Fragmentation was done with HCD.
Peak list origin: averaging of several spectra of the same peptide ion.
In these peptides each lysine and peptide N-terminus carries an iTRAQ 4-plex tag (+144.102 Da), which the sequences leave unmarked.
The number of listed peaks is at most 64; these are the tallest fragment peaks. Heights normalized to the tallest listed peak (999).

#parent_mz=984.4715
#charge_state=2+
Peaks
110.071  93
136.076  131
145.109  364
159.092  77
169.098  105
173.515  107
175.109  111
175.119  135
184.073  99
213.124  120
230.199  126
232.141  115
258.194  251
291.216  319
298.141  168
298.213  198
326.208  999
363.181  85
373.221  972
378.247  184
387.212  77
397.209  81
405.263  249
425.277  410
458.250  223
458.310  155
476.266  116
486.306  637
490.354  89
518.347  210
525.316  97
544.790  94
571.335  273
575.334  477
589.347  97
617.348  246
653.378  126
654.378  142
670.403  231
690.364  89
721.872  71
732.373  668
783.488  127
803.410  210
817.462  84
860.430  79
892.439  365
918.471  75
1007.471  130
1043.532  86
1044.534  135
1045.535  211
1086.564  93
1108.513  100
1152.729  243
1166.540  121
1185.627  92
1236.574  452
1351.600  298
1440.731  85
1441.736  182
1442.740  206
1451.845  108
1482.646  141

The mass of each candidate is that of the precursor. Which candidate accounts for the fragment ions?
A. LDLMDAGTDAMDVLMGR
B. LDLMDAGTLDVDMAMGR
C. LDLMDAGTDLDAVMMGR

It is A, LDLMDAGTDAMDVLMGR. Matching the b and y ions to the spectrum gives 19 for A, 15 for B and 16 for C.

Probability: 99%
Fragment annotation: [(373.221, "b2"), (732.373, "b5"), (486.306, "b3"), (575.334, "y5"), (1236.574, "y12"), (892.439, "y8"), (145.109, "intact tag"), (1351.600, "y13"), (258.194, "b1"), (617.348, "b4"), (458.250, "y4-H2O"), (803.410, "b6"), (458.310, "a3"), (1482.646, "y14"), (175.119, "y1"), (1007.471, "y9"), (230.199, "a1"), (476.266, "y4"), (232.141, "y2"), (1108.513, "y10"), (589.347, "a4"), (690.364, "y6"), (363.181, "y3"), (860.430, "b7")]